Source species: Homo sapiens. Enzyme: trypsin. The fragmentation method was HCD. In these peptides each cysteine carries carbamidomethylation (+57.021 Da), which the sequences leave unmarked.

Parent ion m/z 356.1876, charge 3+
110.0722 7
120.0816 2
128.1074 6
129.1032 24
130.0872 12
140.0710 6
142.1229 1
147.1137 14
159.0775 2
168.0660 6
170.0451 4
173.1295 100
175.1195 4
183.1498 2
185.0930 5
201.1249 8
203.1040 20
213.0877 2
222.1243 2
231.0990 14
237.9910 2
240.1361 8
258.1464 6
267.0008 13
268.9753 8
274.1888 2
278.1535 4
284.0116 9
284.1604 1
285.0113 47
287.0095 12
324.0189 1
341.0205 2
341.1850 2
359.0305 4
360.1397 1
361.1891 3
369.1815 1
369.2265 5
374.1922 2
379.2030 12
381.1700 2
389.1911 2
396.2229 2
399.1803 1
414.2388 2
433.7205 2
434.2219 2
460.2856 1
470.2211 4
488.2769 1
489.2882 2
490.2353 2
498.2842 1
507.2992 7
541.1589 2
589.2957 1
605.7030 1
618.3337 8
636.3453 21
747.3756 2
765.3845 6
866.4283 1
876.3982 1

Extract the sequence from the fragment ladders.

With m/z 356.1876 and charge 3+, the precursor has a neutral mass of 1065.541 Da.

The y ladder begins at 19.018 (water plus a proton) and is read from the C-terminus:
y1 147.1137: +128.0959 = K
y2 278.1535: +131.0398 = M
y3 379.2030: +101.0495 = T
y4 507.2992: +128.0962 = K
y5 636.3453: +129.0461 = E
y6 765.3845: +129.0392 = E
y7 866.4283: +101.0438 = T
Gap between the last y ion and the whole peptide (MH+): 200.12 = tentatively L/I + S, or T + V, order unknown

Putting the steps together: (200.12 Da)TEEKTMK. This is not a full sequence.

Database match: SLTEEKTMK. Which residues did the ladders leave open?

Gap 200.12 -> SL (200.116)
Peptide mass: 1065.538 Da (calculated).

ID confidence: 0.99
Interpreted peaks: 147.1137 (y1) | 278.1535 (y2) | 379.2030 (y3) | 507.2992 (y4) | 636.3453 (y5) | 765.3845 (y6) | 866.4283 (y7) | 433.7205 (y7²⁺) | 201.1249 (b2) | 129.1032 (y1-H2O) | 130.0872 (y1-NH3) | 361.1891 (y3-H2O) | 489.2882 (y4-H2O) | 618.3337 (y5-H2O) | 747.3756 (y6-H2O) | 374.1922 (y6-H2O²⁺) | 284.1604 (b3-H2O) | 173.1295 (a2) | 203.1040 (int(TE-CO)) | 213.0877 (int(TE-H2O)) | 231.0990 (int(TE)) | 240.1361 (int(EK-H2O)) | 258.1464 (int(EK)) | 360.1397 (int(TEE)) | 490.2353 (int(EKTM))